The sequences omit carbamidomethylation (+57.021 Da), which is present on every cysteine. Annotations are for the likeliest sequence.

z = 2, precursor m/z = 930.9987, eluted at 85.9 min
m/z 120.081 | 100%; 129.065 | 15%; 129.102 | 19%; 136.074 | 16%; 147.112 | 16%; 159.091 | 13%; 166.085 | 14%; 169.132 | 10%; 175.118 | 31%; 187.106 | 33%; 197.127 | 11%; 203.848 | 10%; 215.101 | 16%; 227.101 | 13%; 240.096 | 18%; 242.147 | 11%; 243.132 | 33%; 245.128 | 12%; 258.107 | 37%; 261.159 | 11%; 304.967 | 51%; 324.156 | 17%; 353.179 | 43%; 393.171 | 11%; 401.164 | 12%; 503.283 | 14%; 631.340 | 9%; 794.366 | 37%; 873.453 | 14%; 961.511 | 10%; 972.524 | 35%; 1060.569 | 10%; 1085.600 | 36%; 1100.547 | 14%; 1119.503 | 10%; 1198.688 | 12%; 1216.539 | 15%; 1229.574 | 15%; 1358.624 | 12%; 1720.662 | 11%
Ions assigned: 147.112 is y1 +K | 503.283 is y4 +DQL | 631.340 is y5 +Q | 873.453 is y7 +EL | 972.524 is y8 +V | 1085.600 is y9 +I | 1198.688 is y10 +I | 258.107 is b2 +EQ | 129.102 is y1-18 | 240.096 is b2-18 | 353.179 is b3-18 | 1100.547 is b9-17 | 136.074 is immonium Y
Leading candidate: EQLEYIIVELQDQLK
Confidence: secure, 99%
Modifications: none
Monoisotopic mass: 1859.9880 Da
Share of listed intensity explained: 34%
Bonds covered: 8 of 14
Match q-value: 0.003
Protein: RUN domain-containing protein 3B (Rundc3b, Q6PDC0)
Species: Mus musculus
Measured neutral mass: 1859.983 Da

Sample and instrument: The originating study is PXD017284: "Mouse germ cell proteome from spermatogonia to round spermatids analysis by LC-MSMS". This sample is of Mus musculus origin. Sample conditions: material: male germ cells; fraction: fraction 1. The peptides result from digestion with trypsin. Data were collected with HCD fragmentation on Q Exactive HF.